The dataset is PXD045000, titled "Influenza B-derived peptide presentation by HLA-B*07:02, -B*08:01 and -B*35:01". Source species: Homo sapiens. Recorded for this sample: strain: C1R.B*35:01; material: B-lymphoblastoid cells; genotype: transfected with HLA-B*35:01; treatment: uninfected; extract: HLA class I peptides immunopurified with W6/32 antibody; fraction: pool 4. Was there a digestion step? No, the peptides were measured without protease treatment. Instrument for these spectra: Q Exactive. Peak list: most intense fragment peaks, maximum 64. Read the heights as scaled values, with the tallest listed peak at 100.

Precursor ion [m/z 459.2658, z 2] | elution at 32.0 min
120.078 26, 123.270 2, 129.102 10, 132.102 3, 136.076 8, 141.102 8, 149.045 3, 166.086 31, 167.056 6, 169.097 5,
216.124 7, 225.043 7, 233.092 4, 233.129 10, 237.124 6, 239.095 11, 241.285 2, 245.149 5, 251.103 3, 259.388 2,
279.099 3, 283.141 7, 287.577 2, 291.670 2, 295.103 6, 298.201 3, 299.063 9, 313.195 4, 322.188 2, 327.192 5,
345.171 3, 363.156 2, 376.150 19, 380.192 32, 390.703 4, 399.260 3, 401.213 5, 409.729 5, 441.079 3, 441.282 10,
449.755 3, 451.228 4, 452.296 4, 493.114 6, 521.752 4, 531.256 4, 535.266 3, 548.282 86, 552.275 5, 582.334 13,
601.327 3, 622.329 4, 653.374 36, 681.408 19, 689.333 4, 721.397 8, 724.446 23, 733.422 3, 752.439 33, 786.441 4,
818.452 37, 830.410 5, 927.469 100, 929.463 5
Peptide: VPVRGTAAF
Estimated confidence: almost certain
Modifications: none; Elemental formula: C42H68N12O11; Precursor error: +4.4 ppm; Intensity explained: 31%; Bonds covered: 6 of 8; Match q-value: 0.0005; Protein: Cyclin-I (CCNI, Q14094); Protein's organism: Homo sapiens; Precursor neutral mass: 916.517 Da
Fragment matches:
* 120.078 = imm(F)
* 166.086 = y1
* 237.124 = y2
* 401.213 = y8-NH3++
* 409.729 = y8++
* 452.296 = b4
* 582.334 = internal-PVRGTA
* 622.329 = y6
* 681.408 = b7
* 721.397 = y7
* 724.446 = a8
* 752.439 = b8
* 818.452 = y8